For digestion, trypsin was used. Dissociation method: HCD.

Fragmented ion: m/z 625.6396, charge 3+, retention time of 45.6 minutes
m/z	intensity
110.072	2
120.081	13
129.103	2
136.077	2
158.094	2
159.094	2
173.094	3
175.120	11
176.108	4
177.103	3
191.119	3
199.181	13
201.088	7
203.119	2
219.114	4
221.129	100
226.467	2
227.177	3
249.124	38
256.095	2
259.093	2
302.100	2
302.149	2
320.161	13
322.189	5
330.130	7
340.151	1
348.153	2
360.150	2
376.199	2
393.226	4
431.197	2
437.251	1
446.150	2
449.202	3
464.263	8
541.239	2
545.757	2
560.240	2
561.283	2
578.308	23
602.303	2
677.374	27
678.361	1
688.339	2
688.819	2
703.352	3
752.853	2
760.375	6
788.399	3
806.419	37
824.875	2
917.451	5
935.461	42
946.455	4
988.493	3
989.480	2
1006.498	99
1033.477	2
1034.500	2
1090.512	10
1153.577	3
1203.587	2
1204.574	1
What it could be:
  LLGSEGDIGSWGHEYVR (high)
Modified residues: none; Precursor error: +0.6 ppm; Intensity explained: 12%
Assigned peaks: a_2 199.181, y_1 175.120, y_9 1090.512, y_6 760.375, y_7 946.455, b_2 227.177, y_5 703.352, y_15^2 824.875, y_10^2 602.303, y_9^2 545.757, imm. Y 136.077, imm. H 110.072, y_8 1033.477, y_10 1203.587, imm. W 159.094, y_13^2 752.853, y_1-NH3 158.094, y_3 437.251